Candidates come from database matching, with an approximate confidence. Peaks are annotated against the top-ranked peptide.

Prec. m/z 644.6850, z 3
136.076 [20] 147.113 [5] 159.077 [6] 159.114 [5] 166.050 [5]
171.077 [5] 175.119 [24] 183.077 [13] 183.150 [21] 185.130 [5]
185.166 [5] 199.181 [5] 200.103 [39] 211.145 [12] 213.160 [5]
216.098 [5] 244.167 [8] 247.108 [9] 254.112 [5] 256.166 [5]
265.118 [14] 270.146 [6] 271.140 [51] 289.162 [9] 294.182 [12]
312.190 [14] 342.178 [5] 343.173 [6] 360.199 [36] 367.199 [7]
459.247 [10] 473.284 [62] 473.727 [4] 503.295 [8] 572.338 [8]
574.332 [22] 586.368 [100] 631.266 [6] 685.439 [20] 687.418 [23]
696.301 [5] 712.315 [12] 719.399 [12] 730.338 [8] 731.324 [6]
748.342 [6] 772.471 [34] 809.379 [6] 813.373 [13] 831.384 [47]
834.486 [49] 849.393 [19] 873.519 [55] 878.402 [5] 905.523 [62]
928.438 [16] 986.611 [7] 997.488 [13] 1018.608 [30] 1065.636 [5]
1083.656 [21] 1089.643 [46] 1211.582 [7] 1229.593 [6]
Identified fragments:
  159.08 b2
  175.12 y1
  183.15 int(PI-CO)
  185.13 int(IA)
  185.17 int(VL-CO)
  211.15 int(PI)
  213.16 int(VL)
  216.10 int(TN)
  289.16 y2
  294.18 int(TPI-H2O)
  312.19 int(TPI)
  343.17 y3-NH3
  360.20 y3
  473.28 y4
  586.37 y5
  631.27 b7-H2O
  685.44 y6
  730.34 b8-H2O
  731.32 b8-NH3
  748.34 b8
  772.47 y7
  831.38 b9-H2O
  849.39 b9
  873.52 y8
  928.44 b10-H2O
  986.61 y9
  1065.64 y10-H2O
  1083.66 y10
  1229.59 b13-H2O
Interpretation: TGSTNTSVTPITSVLIANR (confidence 99%)
PTMs: none | Precursor mass error: +0.4 ppm | Bond coverage: 12 of 18 | Protein's organism: Sordaria macrospora | Specificity: one end was not made by the enzyme

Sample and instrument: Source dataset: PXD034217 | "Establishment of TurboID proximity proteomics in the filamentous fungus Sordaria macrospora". Sample species: Sordaria macrospora. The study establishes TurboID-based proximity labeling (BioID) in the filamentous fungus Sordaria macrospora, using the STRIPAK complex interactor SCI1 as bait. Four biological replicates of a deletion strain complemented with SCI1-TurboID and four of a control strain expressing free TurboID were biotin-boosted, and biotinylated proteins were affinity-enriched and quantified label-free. Sample conditions: material: mycelium; medium: Sordaria Westergaard's medium with 50 nM biotin and 40 mg/L arginine; time: 4 days growth; treatment: biotin boost 10 µM, 30 min; extract: biotin affinity purification (Strep-Tactin). Protein cleavage by trypsin. Measured on Q Exactive HF. Peaks come from MaxQuant's processed lists, in which most multiply charged fragments are given as 1+.